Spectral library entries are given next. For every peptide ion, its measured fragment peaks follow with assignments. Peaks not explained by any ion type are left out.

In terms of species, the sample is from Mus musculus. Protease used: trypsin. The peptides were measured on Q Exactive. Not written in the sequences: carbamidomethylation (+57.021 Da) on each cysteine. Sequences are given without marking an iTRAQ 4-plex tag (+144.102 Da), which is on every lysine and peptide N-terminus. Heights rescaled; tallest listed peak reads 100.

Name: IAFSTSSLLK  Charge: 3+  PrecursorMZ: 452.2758
120.081 : 28 "imm(F)"
145.108 : 27 "whole tag"
230.198 : 8 "a1"
258.193 : 19 "b1"
291.215 : 100 "y1"
329.230 : 16 "b2"
404.299 : 57 "y2"
448.304 : 11 "a3"
476.299 : 20 "b3"
517.382 : 8 "y3"
545.321 : 18 "b4-18"
563.332 : 10 "b4"
604.416 : 7 "y4"
646.369 : 6 "b5-18"
691.447 : 3 "y5"
733.401 : 5 "b6-18"
820.431 : 4 "b7-18"
Conf.: 99%

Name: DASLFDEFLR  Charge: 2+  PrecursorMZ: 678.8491
102.055 : 6 "imm(E)"
112.087 : 3 "imm(R-17)"
120.081 : 35 "imm(F)"
145.108 : 10 "whole tag"
157.108 : 4 "y1-18"
158.092 : 12 "y1-17"
175.119 : 78 "y1"
233.164 : 9 "int LF-28"
245.077 : 11 "int DE"
249.123 : 6 "int EF-28"
260.136 : 66 "b1"
261.159 : 5 "int LF"
263.103 : 9 "int FD"
271.176 : 20 "y2-17"
277.118 : 7 "int EF"
288.203 : 9 "y2"
303.178 : 12 "a2"
331.173 : 17 "b2"
390.210 : 17 "a3"
392.144 : 17 "int FDE"
400.194 : 41 "b3-18"
418.206 : 43 "b3"
418.244 : 12 "y3-17"
435.271 : 34 "y3"
503.295 : 13 "a4"
505.229 : 6 "int LFDE"
513.279 : 25 "b4-18"
531.289 : 25 "b4"
539.214 : 5 "int FDEF"
546.303 : 7 "y4-18"
564.313 : 100 "y4"
662.317 : 5 "y5-17"
669.846 : 4 "p-18(2+)"
793.385 : 41 "b6"
826.409 : 45 "y6"
894.432 : 5 "a7"
922.425 : 29 "b7"
939.493 : 28 "y7"
1008.516 : 4 "y8-18"
1026.526 : 37 "y8"
1069.495 : 6 "b8"
1079.549 : 5 "y9-18"
1097.561 : 71 "y9"
Conf.: 99%

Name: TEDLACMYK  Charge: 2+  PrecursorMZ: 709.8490
133.043 : 7 "imm(C(cam))"
136.076 : 13 "imm(Y)"
145.109 : 52 "whole tag"
201.123 : 4 "int DL-28"
218.161 : 24 "a1"
229.118 : 4 "int DL"
232.075 : 7 "int AC"
246.157 : 17 "b1"
291.215 : 100 "y1"
292.078 : 4 "int CM"
347.204 : 7 "a2"
375.199 : 13 "b2"
454.278 : 58 "y2"
472.216 : 6 "b3-18"
490.226 : 99 "b3"
575.316 : 7 "a4"
585.318 : 30 "y3"
603.311 : 31 "b4"
674.348 : 23 "b5"
745.349 : 33 "y4"
806.389 : 6 "a6"
816.387 : 26 "y5"
834.378 : 10 "b6"
929.471 : 19 "y6"
965.411 : 4 "b7"
1044.496 : 8 "y7"
1173.541 : 6 "y8"
Conf.: 99%

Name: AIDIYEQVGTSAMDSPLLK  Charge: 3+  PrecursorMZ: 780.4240
101.071 : 9 "imm(Q)"
102.055 : 10 "imm(E)"
104.053 : 7 "imm(M)"
136.076 : 50 "imm(Y)"
145.108 : 12 "whole tag"
157.097 : 6 "int VG"
159.076 : 10 "int GT"
183.149 : 8 "int PL-28"
211.143 : 8 "int PL"
216.145 : 15 "b1"
240.098 : 17 "int EQ-18"
247.075 : 8 "int MD"
258.108 : 13 "int EQ"
291.214 : 75 "y1"
293.113 : 10 "int YE"
329.231 : 11 "b2"
404.298 : 50 "y2"
444.258 : 100 "b3"
517.379 : 11 "y3"
557.341 : 100 "b4"
614.435 : 68 "y4"
692.413 : 6 "a5"
701.466 : 47 "y5"
720.405 : 58 "b5"
816.494 : 23 "y6"
849.449 : 52 "b6"
947.535 : 21 "y7"
977.508 : 52 "b7"
1018.571 : 7 "y8"
1076.570 : 8 "b8"
1105.604 : 10 "y9"
Conf.: 90%

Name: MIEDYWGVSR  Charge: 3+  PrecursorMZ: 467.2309
102.055 : 4 "imm(E)"
129.102 : 8 "int GV-28"
136.076 : 54 "imm(Y)"
145.108 : 15 "whole tag"
157.097 : 4 "int GV"
158.092 : 10 "y1-17"
159.092 : 100 "imm(W)"
175.119 : 32 "y1"
244.108 : 4 "int WG"
245.124 : 19 "y2-17"
248.154 : 7 "a1"
262.151 : 11 "y2"
276.149 : 19 "b1"
294.150 : 6 "y5-17(2+)"
361.219 : 8 "y3"
389.234 : 7 "b2"
400.229 : 5 "y4-18"
401.214 : 3 "y4-17"
418.240 : 76 "y4"
490.282 : 4 "a3"
518.277 : 16 "b3"
604.319 : 20 "y5"
633.304 : 67 "b4"
768.373 : 5 "a5"
796.367 : 3 "b5"
Conf.: 99%

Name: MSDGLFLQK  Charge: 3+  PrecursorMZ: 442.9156
101.071 : 3 "imm(Q)"
120.081 : 100 "imm(F)"
145.108 : 16 "whole tag"
201.627 : 5 "y2-17(2+)"
233.165 : 10 "int LF-28"
248.154 : 5 "a1"
261.160 : 2 "int LF"
266.683 : 2 "y3(2+)"
276.150 : 10 "b1"
291.215 : 59 "y1"
363.181 : 3 "b2"
401.264 : 26 "y2-18"
402.246 : 70 "y2-17"
419.273 : 33 "y2"
460.198 : 2 "b3-18"
478.209 : 36 "b3"
517.219 : 2 "b4-18"
532.358 : 27 "y3"
535.230 : 99 "b4"
620.320 : 45 "a5"
630.303 : 2 "b5-18"
648.315 : 57 "b5"
679.426 : 6 "y4"
767.387 : 6 "a6"
795.384 : 8 "b6"
Conf.: 99%